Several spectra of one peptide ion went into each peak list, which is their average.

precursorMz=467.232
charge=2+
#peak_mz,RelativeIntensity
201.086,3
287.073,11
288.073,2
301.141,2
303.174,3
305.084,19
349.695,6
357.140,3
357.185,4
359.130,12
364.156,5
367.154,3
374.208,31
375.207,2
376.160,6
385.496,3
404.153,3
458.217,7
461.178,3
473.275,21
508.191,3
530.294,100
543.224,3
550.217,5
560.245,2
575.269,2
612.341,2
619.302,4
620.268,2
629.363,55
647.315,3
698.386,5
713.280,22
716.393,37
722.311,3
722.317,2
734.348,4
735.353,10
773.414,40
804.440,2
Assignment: C[Carbamidomethyl]GSVGVAGAR
Assignment confidence: secure, 99%
Modified residues: carbamidomethylation on C1; Formula: C36H64N14O13S; Calculated mass: 932.4498 Da; Share of listed intensity explained: 80%; Residues whose order the peaks leave open: G8-R10
Peak assignments:
287.073: b3-H2O
288.073: b3-H2O+i
301.141: GSVG internal
303.174: y3
305.084: b3
349.695: y8-H2O^2
357.185: y4-NH3
374.208: y4
375.207: y4+i
376.160: a4
404.153: b4
458.217: p-H2O^2
461.178: b5
473.275: y5
530.294: y6
560.245: b6
612.341: y7-NH3
629.363: y7
698.386: y8-H2O
716.393: y8
773.414: y9

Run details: Material from Zea mays was analysed. Fragmentation used: CID.